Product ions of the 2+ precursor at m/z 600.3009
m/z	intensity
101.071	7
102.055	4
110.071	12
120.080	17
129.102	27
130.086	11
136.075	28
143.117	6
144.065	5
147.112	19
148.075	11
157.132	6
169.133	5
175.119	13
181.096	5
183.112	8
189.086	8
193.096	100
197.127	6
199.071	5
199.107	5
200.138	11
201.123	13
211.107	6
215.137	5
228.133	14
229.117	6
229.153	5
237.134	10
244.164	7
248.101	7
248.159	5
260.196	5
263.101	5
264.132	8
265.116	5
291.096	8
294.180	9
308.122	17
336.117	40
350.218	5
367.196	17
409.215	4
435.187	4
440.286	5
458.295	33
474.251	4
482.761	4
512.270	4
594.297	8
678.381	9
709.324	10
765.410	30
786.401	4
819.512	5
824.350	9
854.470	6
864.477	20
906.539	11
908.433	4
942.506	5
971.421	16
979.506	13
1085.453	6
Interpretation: [Carbamidomethyl]-YDVSGYPTLK [0.80]; else YD[Carbamidomethyl]VSGYPTLK [0.05]
The doubt is over which residue is modified.
Observed mass: 1198.587 Da
Peak annotations for the leading candidate:
ion	m/z
y1+	147.112
y2+	260.196
y4+	458.295
y6+	678.381
y7+	765.410
y8+	864.477
y9+	979.506
b2+	336.117
b3+	435.187
y1-H2O+	129.102
y1-NH3+	130.086
y4-H2O+	440.286
a1+	193.096
a2+	308.122
PT-H2O internal	181.096
TL-H2O internal	197.127
PT internal	199.107
TL internal	215.137
immonium Y	136.075

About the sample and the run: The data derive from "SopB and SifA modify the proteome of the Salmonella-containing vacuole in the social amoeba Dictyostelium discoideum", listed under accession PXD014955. Organisms in this study: Dictyostelium discoideum and Salmonella enterica subsp. enterica serovar Typhimurium str. 14028S. Digested with trypsin. Spectra were recorded on Q Exactive using HCD fragmentation.